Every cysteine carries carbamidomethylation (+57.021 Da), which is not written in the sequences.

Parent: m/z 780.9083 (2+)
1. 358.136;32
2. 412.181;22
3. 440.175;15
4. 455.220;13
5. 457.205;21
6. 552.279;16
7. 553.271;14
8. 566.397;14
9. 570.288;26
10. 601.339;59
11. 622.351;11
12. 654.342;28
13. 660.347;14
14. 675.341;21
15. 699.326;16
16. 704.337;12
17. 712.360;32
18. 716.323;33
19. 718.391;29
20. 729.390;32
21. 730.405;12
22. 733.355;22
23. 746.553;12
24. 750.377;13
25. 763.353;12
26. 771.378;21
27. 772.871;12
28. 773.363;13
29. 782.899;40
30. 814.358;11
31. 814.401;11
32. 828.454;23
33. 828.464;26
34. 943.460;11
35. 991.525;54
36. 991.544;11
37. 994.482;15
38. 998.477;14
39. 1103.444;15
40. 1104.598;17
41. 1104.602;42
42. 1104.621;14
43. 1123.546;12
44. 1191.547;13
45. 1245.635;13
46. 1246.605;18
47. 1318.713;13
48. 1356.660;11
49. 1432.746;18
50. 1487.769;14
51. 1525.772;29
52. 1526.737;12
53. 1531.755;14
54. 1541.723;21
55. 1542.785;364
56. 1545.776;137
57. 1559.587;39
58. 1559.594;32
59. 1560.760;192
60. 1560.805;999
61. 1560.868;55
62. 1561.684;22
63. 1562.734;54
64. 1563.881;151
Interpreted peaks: y5 (601.339); y6 +Q (729.390); y7 +V (828.454); y8 +Y (991.525); y9 +L (1104.602); y11 +DV (1318.713); y12 +N (1432.746); b3 +QND (358.136); b4 +V (457.205); b5 +L (570.288); b6 +Y (733.355); y6-NH3 (712.360); b4-NH3 (440.175); b5-H2O (552.279); b5-NH3 (553.271); b6-NH3 (716.323); b7-H2O (814.401); b8-NH3 (943.460); precursor (1560.805)
First choice: QNDVLYVQPDKNK
Probability: 0.99
Mods: none; Elemental formula: C68H109N19O23; Calculated mass: 1559.7944 Da; Mass error: +4.9 ppm; Matched intensity: 47%; Bond coverage: 8 of 12

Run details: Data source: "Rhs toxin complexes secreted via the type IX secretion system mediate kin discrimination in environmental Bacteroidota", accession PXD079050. Sample species: Chryseobacterium nematophagum. Proteins were subjected to digestion with trypsin. For these measurements the instrument was timsTOF HT.